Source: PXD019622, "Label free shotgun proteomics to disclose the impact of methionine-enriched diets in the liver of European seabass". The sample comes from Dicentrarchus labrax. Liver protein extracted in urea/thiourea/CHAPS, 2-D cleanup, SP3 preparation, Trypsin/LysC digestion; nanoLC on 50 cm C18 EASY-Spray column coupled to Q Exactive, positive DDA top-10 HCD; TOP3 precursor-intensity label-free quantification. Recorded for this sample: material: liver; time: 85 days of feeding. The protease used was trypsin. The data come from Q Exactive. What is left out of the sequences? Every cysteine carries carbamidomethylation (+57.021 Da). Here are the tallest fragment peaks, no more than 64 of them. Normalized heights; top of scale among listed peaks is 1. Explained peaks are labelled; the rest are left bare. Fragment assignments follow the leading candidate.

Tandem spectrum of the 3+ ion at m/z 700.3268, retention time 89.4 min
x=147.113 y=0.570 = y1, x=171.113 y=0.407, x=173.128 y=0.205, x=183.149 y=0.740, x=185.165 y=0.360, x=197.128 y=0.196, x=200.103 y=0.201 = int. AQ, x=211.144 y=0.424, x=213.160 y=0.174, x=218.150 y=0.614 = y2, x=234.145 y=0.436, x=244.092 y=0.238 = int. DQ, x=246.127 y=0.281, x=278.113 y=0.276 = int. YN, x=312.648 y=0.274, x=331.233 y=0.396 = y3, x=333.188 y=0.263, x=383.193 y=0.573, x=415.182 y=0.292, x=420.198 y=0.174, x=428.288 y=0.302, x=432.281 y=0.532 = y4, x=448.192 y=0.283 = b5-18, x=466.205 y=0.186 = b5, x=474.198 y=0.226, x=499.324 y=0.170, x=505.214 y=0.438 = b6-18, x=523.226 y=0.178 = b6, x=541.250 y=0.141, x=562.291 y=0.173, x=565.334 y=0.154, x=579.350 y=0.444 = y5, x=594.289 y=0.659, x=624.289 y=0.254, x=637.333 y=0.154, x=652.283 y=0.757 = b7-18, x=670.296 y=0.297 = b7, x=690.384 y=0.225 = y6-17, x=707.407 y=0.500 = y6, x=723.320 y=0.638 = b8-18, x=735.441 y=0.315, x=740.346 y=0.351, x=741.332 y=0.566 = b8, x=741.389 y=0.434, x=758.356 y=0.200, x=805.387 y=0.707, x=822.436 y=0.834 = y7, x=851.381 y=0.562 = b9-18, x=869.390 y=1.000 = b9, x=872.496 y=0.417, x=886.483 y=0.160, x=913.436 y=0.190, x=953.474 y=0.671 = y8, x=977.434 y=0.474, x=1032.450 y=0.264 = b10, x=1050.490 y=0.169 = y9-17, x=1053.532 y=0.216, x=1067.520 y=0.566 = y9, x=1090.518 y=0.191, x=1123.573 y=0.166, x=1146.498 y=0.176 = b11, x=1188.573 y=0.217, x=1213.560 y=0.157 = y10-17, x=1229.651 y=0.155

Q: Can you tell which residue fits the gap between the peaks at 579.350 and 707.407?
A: The difference is 128.057, which corresponds to glutamine (Q), residue mass 128.059.

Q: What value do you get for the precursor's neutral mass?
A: Subtract 1.00728 from the m/z and multiply the result by 3: 2097.959 Da.

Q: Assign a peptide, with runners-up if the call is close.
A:
1. EGAAHGFAQYNMDQFTLAK, probability 99%

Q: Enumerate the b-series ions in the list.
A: b5, b6, b7, b8, b9, b10 and b11.

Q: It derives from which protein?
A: F-actin-capping protein subunit alpha (A0A8P4KRJ9), residues 54 to 72 (other genes whose proteins hold it: 10).

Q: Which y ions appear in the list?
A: y1, y2, y3, y4, y5, y6, y7, y8 and y9.